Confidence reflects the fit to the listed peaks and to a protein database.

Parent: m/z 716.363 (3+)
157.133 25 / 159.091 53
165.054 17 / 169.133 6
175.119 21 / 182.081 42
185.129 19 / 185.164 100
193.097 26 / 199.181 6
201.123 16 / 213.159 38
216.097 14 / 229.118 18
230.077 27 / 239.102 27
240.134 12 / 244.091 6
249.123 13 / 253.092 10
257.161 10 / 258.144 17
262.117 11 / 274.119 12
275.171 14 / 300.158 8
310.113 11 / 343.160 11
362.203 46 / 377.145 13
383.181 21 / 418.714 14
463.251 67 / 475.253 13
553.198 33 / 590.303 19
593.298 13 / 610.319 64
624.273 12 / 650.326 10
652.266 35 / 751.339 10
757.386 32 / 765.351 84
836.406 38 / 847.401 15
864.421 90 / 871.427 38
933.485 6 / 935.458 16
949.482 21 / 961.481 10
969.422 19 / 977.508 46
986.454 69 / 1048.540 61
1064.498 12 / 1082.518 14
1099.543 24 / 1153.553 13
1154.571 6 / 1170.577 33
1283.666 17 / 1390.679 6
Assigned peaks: 157.133 int(IA-CO); 185.129 int(IA); 185.164 a2; 201.123 int(LD-CO); 213.159 b2; 216.097 int(SQ); 229.118 int(LD); 230.077 int(DN); 244.091 int(NE); 249.123 int(FT); 253.092 int(HD); 257.161 y2-H2O; 258.144 y2-NH3; 262.117 int(NF); 275.171 y2; 310.113 int(GHD); 343.160 int(VNE); 362.203 y3; 377.145 int(DNF); 383.181 b7++; 463.251 y4; 593.298 y5-NH3; 610.319 y5; 650.326 b6; 757.386 y6; 765.351 b7; 847.401 b8-NH3; 864.421 b8; 871.427 y7; 969.422 y8-NH3; 977.508 b9; 986.454 y8; 1048.540 b10; 1082.518 y9-NH3; 1099.543 y9; 1153.553 y10-NH3; 1170.577 y10; 1283.666 y11
Candidate peptides:
1. LVNEGHDVIALDNFFTSQK (high, 99%)
Chemical formula: C96H147N25O31; Theoretical neutral mass: 2146.0695 Da; Matched intensity: 70%; Bond coverage: 13 of 18; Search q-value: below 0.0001; Source protein: NAD-dependent epimerase/dehydratase domain-containing protein (PANT1444_LOCUS9660, A0A7S0EJQ0); Order taken from the database: L1-V2, N3-H6, Q18-K19

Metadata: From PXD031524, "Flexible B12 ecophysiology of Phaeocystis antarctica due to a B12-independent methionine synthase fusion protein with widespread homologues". Taxonomy: Phaeocystis antarctica. Digestion enzyme: trypsin. Instrument: Q Exactive.